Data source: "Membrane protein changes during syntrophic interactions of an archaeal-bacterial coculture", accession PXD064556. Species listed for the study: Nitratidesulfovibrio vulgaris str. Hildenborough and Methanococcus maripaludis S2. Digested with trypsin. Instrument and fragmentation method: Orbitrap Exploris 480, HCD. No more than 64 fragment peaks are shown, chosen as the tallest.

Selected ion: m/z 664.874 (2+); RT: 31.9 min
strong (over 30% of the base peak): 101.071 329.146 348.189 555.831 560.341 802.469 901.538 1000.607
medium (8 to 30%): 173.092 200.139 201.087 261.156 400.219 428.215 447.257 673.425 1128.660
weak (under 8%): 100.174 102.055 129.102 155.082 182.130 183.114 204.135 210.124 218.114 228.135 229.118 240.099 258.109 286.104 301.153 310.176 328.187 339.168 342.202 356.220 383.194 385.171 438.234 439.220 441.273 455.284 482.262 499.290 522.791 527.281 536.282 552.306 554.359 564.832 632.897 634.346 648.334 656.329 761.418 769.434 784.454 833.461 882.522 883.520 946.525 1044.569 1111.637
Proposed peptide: AEQVVEILVSGGK
Chance of being right: 0.99
PTMs: none
Calculated monoisotopic mass: 1327.7347 Da
Cleavages seen: 10 of 12
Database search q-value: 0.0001
From protein: Large ribosomal subunit protein uL11 (rpl11, P62445)
Measured neutral mass: 1327.733 Da
Interpreted peaks:
901.538,y9
329.146,b3
802.469,y8
1000.607,y10
348.189,y4
101.071,immonium Q
555.831,y11-H2O^2
560.341,y6
673.425,y7
428.215,b4
201.087,b2
447.257,y5
173.092,a2
1128.660,y11
200.139,int(QV-CO)
400.219,a4
261.156,y3
1111.637,y11-NH3
258.109,int(EQ)
228.135,int(QV)
129.102,y1-H2O
455.284,int(VEIL)
527.281,b5
342.202,int(VEI)
784.454,y8-H2O
441.273,int(VVEI)
229.118,int(VE)
102.055,immonium E
310.176,int(VVE-H2O)
656.329,b6
883.520,y9-H2O
240.099,int(EQ-H2O)
301.153,a3
356.220,int(EIL)
499.290,a5
204.135,y2
328.187,int(VVE)
564.832,y11^2